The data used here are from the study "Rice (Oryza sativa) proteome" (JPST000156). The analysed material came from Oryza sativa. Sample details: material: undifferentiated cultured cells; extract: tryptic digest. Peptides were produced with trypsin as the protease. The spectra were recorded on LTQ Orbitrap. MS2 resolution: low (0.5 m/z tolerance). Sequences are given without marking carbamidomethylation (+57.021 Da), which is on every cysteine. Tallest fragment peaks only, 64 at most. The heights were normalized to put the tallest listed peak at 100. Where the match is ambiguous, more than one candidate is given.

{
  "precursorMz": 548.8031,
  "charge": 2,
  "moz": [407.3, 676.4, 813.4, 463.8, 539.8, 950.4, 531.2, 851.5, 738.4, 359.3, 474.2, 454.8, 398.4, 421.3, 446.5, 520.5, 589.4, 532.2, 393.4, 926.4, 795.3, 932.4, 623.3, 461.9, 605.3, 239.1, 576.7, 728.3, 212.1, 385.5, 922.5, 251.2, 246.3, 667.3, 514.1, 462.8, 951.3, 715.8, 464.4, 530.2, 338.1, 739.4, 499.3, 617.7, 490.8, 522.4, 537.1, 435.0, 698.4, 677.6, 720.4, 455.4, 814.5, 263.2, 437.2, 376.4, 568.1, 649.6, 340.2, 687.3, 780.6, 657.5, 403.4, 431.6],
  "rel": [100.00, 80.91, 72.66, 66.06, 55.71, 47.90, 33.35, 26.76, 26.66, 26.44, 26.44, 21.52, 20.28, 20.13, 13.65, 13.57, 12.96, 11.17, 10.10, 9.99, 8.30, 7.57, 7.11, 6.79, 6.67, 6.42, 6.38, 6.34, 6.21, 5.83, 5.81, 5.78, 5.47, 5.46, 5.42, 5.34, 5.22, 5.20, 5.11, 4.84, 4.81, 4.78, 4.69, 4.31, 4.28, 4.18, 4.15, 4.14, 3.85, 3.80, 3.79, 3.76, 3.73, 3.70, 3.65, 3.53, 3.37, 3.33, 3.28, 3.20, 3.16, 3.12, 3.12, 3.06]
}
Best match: GLLHSDDLVK, confident
Modifications: none; Molecular formula: C48H81N13O16; Precursor mass error: -0.7 ppm; Intensity explained: 77%; Backbone bonds with an ion: 9 of 9; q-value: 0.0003; Protein match: OSJNBa0053K19.25 protein (OsJ_16233, Q7XPP8); Position in protein: 478-487; Organism: Oryza sativa; Neutral mass: 1095.592 Da
Peak annotations: 246.3 -> y2, 359.3 -> y3, 474.2 -> y4, 589.4 -> y5, 676.4 -> y6, 813.4 -> y7, 407.3 -> y7++, 926.4 -> y8, 463.8 -> y8++, 520.5 -> y9++, 421.3 -> b4, 623.3 -> b6, 738.4 -> b7, 851.5 -> b8, 950.4 -> b9, 795.3 -> y7-H2O, 398.4 -> y7-H2O++, 454.8 -> y8-H2O++, 605.3 -> b6-H2O, 720.4 -> b7-H2O, 932.4 -> b9-H2O, 393.4 -> a4, 922.5 -> a9, 539.8 -> parent-H2O++, 739.4 -> b7 iso1, 814.5 -> y7 iso1, 951.3 -> b9 iso1